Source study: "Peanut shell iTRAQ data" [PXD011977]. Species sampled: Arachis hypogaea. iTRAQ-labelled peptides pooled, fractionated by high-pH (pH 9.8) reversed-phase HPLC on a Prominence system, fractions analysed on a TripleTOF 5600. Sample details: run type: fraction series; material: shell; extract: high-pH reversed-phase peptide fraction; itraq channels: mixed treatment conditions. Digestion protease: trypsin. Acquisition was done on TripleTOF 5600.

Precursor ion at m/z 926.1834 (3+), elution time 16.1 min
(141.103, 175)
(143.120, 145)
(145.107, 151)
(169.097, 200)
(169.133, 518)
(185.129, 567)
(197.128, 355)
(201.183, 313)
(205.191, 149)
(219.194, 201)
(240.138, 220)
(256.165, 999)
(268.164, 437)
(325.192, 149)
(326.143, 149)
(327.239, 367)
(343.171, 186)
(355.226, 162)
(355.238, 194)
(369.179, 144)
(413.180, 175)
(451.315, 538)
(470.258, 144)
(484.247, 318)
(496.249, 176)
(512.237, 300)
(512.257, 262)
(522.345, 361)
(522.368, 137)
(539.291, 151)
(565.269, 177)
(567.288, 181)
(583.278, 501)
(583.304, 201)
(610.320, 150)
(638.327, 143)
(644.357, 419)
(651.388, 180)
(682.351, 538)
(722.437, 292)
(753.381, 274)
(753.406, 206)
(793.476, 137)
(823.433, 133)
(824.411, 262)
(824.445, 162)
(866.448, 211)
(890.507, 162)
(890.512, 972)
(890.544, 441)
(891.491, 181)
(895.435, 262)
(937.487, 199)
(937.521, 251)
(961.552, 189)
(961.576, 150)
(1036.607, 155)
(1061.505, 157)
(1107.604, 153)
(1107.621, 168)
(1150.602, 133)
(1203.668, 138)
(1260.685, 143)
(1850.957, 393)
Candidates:
* LAAVPSGGGGVAVAAAPVAGGGGAAPAAEAK(itraq8), probability 90%
Molecular formula: C114[13C]7H202N35[15N]O38; Calculated mass: 2775.5186 Da; Error: +3.5 ppm; Matched intensity: 37%; Backbone bonds with an ion: 14 of 30; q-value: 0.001; Source protein: 60S acidic ribosomal protein (Ahy_A01g004004, A0A445EUK7); Residues: 62-92; Organism: Arachis hypogaea; Neutral mass: 2775.528 Da
Peak annotations: 185.129: b2; 256.165: b3; 268.164: int(AVP); 327.239: a4; 355.238: b4; 369.179: int(PAAE); 413.180: int(PSGGGG); 451.315: y1; 522.345: y2; 651.388: y3; 722.437: y4; 793.476: y5; 890.512: y6; 937.521: b12; 961.552: y7; 1107.621: b14; 1203.668: y11; 1260.685: y12